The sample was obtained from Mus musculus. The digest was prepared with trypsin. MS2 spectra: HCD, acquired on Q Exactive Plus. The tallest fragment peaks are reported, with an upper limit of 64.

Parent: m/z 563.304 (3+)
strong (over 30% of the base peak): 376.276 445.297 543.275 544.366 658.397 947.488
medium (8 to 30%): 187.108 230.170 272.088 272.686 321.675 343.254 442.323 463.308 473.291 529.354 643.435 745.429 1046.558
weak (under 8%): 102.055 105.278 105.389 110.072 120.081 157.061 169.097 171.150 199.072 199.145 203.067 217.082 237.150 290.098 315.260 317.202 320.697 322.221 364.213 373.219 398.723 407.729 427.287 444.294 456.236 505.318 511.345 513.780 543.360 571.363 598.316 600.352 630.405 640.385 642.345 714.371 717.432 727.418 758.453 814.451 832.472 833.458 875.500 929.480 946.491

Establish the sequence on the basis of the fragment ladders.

Precursor m/z 563.304 at 3+ works out to 1686.890 Da neutral mass.

y series, C-terminal end first, starting from the mass of water plus a proton (19.018):
y1 376.276: +357.258 = K(+229.16)
y2 543.275: +166.999 = S(+79.97)
y3 642.345: +99.070 = V
Taking the last y ion from MH+ leaves 1045.55 = a gap (residues unknown)

The b series goes from the N-terminus, and its starting value is a proton (1.007):
b1 343.254: +342.247 = L/I with the terminal +229.16
b2 442.323: +99.069 = V
b3 529.354: +87.031 = S
b4 658.397: +129.043 = E
b5 745.429: +87.032 = S
b7 947.488: +202.059 = possibly A + M, or D + S (order not shown)
b8 1046.558: +99.070 = V
End of the b ladder to MH+ - H2O: 623.33 = a gap (residues unknown)

So far the sequence reads [TMT6plex]-LVSES{202.059}VVS[Phospho]K[TMT6plex], with masses in place of the unread parts. Each L may be isoleucine.

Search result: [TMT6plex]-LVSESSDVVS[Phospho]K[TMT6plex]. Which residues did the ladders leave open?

The gap of 202.059 is SD, calculated 202.059.
Whole peptide: calculated 1686.885 Da, measured 1686.890.

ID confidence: 99%
Marked peaks: 102.055 -> E immonium; 169.097 -> int. VS-H2O; 171.150 -> int. VV-CO; 187.108 -> int. VS; 199.072 -> int. SE-H2O; 199.145 -> int. VV; 203.067 -> int. SD; 217.082 -> int. SE; 230.170 -> whole tag; 272.088 -> int. SSD-H2O; 272.686 -> y3-H3PO4^2; 290.098 -> int. SSD; 315.260 -> a1; 321.675 -> y3^2; 322.221 -> y4-H3PO4^2; 343.254 -> b1; 376.276 -> y1; 442.323 -> b2; 445.297 -> y2-H3PO4; 511.345 -> b3-H2O; 529.354 -> b3; 543.275 -> y2; 544.366 -> y3-H3PO4; 630.405 -> a4; 640.385 -> b4-H2O; 642.345 -> y3; 643.435 -> y4-H3PO4; 658.397 -> b4; 717.432 -> a5; 727.418 -> b5-H2O; 745.429 -> b5; 814.451 -> b6-H2O; 929.480 -> b7-H2O; 947.488 -> b7; 1046.558 -> b8